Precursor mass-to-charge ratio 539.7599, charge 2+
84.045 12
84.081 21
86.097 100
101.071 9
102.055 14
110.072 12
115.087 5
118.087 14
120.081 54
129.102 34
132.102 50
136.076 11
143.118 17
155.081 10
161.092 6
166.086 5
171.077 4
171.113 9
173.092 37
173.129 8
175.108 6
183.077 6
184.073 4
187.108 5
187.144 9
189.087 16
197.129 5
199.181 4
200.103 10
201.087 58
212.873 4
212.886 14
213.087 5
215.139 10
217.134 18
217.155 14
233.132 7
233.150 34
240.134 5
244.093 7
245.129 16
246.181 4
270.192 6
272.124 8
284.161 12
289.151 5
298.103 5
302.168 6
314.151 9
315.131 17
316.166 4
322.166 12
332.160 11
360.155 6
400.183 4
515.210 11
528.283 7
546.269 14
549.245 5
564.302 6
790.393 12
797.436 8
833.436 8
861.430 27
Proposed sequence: AEAQDPFSTL
Match confidence: 99%
Formula: C47H71N11O18
Precursor mass error: +6.8 ppm
Cleavages seen: 6 of 9
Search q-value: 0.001
Measured neutral mass: 1077.505 Da
Order not fixed by the main ion series: A1-E2, P6-S8
Marked peaks:
84.045 12 immonium E-H2O
84.081 21 ?
86.097 100 immonium L/I
101.071 9 immonium Q
102.055 14 immonium E
110.072 12 ?
115.087 5 ?
118.087 14 ?
120.081 54 immonium F
129.102 34 ?
132.102 50 y1
136.076 11 ?
143.118 17 ?
155.081 10 ?
161.092 6 int(ST-CO)
166.086 5 ?
171.077 4 int(ST-H2O)
171.113 9 ?
173.092 37 a2
173.129 8 ?
175.108 6 ?
183.077 6 b2-H2O
184.073 4 ?
187.108 5 ?
187.144 9 ?
189.087 16 int(ST)
197.129 5 ?
199.181 4 ?
200.103 10 int(AQ)
201.087 58 b2
212.873 4 ?
212.886 14 ?
213.087 5 int(DP)
215.139 10 y2-H2O
217.134 18 int(PF-CO)
217.155 14 ?
233.132 7 ?
233.150 34 y2
240.134 5 ?
244.093 7 int(QD)
245.129 16 int(PF)
246.181 4 ?
270.192 6 ?
272.124 8 b3
284.161 12 ?
289.151 5 ?
298.103 5 ?
302.168 6 y3-H2O
314.151 9 int(PFS-H2O)
315.131 17 int(AQD)
316.166 4 ?
322.166 12 ?
332.160 11 int(PFS)
360.155 6 int(DPF)
400.183 4 b4
515.210 11 b5
528.283 7 ?
546.269 14 ?
549.245 5 ?
564.302 6 y5
790.393 12 ?
797.436 8 ?
833.436 8 ?
861.430 27 ?

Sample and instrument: The sample analysed here came from Homo sapiens. The sample: strain: HAP1; material: cultured cells; extract: HLA class I immunopeptides (W6/32 immunoprecipitation). Enzyme field: none; sample not digested. Recorded with HCD fragmentation (instrument: Q Exactive HF).